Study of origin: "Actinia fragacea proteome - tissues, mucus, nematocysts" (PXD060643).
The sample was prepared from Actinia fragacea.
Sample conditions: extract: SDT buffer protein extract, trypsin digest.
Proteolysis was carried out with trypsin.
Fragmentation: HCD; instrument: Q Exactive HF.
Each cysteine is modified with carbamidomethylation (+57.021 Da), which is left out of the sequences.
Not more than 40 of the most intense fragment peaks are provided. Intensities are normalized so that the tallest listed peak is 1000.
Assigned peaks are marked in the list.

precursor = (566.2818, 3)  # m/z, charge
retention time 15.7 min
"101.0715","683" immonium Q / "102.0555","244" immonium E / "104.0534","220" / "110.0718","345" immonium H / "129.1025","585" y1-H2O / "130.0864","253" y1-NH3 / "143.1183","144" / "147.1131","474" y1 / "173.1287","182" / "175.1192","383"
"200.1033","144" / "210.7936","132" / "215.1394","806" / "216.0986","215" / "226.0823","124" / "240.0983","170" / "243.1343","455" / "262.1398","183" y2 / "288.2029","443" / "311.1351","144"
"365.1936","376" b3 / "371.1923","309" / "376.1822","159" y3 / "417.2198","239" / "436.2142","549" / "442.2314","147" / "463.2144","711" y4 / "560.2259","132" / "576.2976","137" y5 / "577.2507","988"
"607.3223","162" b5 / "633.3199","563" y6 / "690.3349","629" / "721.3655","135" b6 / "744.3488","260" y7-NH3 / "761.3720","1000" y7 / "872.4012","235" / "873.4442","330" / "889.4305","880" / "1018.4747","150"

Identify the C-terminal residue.
Lysine [K].

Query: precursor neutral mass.
In daltons, 1695.824, from (m/z − 1.00728) × 3.

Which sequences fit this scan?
{"INHLENTNQGLSNDK": 0.99}